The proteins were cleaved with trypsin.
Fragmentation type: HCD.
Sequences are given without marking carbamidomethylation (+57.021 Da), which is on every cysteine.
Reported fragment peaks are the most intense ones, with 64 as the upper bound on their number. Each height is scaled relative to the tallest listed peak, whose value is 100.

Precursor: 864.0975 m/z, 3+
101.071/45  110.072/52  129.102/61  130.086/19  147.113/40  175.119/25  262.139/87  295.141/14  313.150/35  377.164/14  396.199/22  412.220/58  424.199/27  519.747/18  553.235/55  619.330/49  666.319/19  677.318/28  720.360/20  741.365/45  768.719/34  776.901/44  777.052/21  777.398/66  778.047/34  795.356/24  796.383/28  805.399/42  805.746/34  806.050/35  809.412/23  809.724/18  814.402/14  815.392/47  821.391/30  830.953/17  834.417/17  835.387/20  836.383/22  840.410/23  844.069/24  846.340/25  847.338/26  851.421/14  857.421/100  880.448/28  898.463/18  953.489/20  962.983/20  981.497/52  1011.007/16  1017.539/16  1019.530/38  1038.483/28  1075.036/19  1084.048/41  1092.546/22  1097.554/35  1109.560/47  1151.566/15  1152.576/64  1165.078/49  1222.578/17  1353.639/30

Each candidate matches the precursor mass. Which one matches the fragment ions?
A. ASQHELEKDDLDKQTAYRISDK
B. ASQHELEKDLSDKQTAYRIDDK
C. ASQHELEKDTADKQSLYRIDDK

Candidate B, ASQHELEKDLSDKQTAYRIDDK.

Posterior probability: 0.99
Fragment assignments: 262.14 is y2, 777.40 is y13++ isotope, 1152.58 is y19++, 129.10 is y1-H2O, 553.24 is b5, 981.50 is y8, 110.07 is H immonium, 1165.08 is b20++, 619.33 is y10++, 1109.56 is y9, 741.37 is b13++, 101.07 is Q immonium, 776.90 is y13++, 805.40 is b14++, 1084.05 is y18++, 147.11 is y1, 1019.53 is y17++, 768.72 is y19+++, 1353.64 is b12, 677.32 is b12++, 880.45 is y7, 1038.48 is b9, 796.38 is b14-H2O++, 424.20 is b4, 795.36 is b7, 809.41 is y6, 396.20 is a4, 962.98 is y16++, 720.36 is y12++, 1075.04 is y18-H2O++, 130.09 is y1-NH3, 666.32 is b6, 519.75 is b9++, 898.46 is y15++, 834.42 is y14++, 1222.58 is b21++, 1011.01 is y17-NH3++, 1151.57 is b10, 377.16 is y3